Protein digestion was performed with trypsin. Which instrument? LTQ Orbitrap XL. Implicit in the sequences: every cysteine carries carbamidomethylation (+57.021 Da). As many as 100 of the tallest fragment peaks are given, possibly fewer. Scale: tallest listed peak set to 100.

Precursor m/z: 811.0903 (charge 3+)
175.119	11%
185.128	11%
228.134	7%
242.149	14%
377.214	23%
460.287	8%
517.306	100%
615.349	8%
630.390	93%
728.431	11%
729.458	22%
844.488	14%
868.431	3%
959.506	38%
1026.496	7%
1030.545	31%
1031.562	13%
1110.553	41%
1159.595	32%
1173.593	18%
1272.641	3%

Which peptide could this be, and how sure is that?
1) ALGYPLLCVEGVEADDVIGTLAR [very strong, 99%]

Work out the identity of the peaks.
175.119 y1+
185.128 b2+
242.149 b3+
460.287 y4+
517.306 y5+
615.349 b6+
630.390 y6+
728.431 b7+
729.458 y7+
844.488 y8+
959.506 y9+
1030.545 y10+
1159.595 y11+
1173.593 b11+